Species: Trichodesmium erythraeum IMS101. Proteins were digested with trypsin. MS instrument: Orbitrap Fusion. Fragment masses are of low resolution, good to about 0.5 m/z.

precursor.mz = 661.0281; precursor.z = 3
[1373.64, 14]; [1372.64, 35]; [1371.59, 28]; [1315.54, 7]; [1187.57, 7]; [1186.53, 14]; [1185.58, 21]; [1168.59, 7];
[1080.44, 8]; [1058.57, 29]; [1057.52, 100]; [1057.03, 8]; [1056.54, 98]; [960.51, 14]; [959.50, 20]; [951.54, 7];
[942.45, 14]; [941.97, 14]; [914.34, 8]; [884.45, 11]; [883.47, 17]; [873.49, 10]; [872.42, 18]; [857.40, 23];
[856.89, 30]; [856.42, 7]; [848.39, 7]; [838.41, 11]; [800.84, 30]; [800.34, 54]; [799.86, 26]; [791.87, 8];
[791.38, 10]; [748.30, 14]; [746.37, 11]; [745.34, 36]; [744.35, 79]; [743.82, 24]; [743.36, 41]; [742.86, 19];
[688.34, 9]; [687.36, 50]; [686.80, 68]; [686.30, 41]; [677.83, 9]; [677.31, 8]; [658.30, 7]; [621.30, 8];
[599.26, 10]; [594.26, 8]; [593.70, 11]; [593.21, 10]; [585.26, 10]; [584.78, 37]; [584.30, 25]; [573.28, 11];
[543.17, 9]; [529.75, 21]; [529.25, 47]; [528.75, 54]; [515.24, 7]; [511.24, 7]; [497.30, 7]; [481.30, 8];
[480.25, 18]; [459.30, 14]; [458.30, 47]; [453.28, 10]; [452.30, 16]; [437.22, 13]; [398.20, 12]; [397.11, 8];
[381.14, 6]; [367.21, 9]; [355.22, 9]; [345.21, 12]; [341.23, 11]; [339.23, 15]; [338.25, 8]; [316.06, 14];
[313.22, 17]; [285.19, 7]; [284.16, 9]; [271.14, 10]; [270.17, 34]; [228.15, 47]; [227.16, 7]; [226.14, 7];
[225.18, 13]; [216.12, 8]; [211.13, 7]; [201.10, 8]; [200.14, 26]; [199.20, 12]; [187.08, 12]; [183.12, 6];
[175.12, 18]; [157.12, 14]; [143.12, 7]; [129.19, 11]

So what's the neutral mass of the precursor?
Multiplying (m/z − 1.00728) by 3 gives a neutral mass of 1980.062 Da.

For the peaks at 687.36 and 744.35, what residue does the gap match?
The peaks are 56.99 apart, matching glycine (G) with residue mass 57.02.

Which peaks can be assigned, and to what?
175.12 -> y1 | 345.21 -> y3 | 458.30 -> y4 | 573.28 -> y5 | 687.36 -> y6 | 744.35 -> y7 | 872.42 -> y8 | 959.50 -> y9 | 1056.54 -> y10 | 528.75 -> y10^2 | 1185.58 -> y11 | 593.21 -> y11^2 | 658.30 -> y12^2 | 1371.59 -> y13 | 686.80 -> y13^2 | 743.36 -> y14^2 | 800.34 -> y15^2 | 856.89 -> y16^2 | 941.97 -> y18^2 | 270.17 -> b3 | 497.30 -> b5 | 942.45 -> y9-17 | 1168.59 -> y11-17 | 584.30 -> y11-18^2 | 677.31 -> y13-18^2 | 355.22 -> a4 | 157.12 -> b2 or y1-18 | 480.25 -> y9^2 or b5-17 | 459.30 -> y4 M+1 | 688.34 -> y6 M+1 | 745.34 -> y7 M+1 | 873.49 -> y8 M+1 | 960.51 -> y9 M+1 | 1186.53 -> y11 M+1

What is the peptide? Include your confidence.
VGLLNIGEEPSKGNDLAVR
Est. probability: 99%

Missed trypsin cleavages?
Yes, 1; the enzyme did not cut after K12.

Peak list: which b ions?
b3 and b5.

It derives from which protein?
Phosphate acyltransferase (plsX, Q114K1), residues 180 to 198.